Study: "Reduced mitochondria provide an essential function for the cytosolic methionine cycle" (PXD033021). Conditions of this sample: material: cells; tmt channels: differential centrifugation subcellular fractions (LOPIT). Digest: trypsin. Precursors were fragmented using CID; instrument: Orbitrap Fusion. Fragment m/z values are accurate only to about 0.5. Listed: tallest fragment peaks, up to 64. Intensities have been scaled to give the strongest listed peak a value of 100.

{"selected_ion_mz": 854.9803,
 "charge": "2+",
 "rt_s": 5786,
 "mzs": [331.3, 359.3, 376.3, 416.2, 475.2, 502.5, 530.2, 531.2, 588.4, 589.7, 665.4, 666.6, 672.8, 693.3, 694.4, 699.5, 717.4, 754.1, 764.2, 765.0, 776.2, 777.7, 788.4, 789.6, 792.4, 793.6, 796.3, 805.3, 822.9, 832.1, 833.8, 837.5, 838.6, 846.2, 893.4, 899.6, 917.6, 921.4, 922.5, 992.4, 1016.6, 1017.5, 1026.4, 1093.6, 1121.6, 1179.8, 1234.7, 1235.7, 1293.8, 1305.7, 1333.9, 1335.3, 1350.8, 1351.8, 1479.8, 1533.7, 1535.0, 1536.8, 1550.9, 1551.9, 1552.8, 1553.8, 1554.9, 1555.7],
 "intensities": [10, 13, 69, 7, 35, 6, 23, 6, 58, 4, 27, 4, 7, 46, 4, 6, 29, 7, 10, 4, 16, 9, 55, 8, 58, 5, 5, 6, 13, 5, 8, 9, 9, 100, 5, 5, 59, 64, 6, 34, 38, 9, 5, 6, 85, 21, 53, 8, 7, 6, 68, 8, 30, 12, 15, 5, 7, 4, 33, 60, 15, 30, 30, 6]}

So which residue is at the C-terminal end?
Lysine, written K.

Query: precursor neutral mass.
1707.946 Da, where the mass equals 2 times (m/z − 1.00728).

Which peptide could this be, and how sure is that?
[+229.1629]-EGNYVEAELVK[+229.1629] (confidence 0.99)

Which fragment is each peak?
331.3 a1 | 359.3 b1 or y1-NH3 | 376.3 y1 | 416.2 b2 | 475.2 y2 | 530.2 b3 | 531.2 b3 M+1 | 588.4 y3 | 665.4 a4 | 693.3 b4 | 694.4 b4 M+1 | 699.5 y4-H2O | 717.4 y4 | 788.4 y5 | 792.4 b5 | 846.2 precursor-H2O++ | 893.4 a6 | 899.6 y6-H2O | 917.6 y6 | 921.4 b6 | 922.5 b6 M+1 | 992.4 b7 | 1016.6 y7 | 1017.5 y7 M+1 | 1093.6 a8 | 1121.6 b8 | 1179.8 y8 | 1234.7 b9 | 1235.7 b9 M+1 | 1293.8 y9 | 1305.7 a10 | 1333.9 b10 | 1350.8 y10 | 1351.8 y10 M+1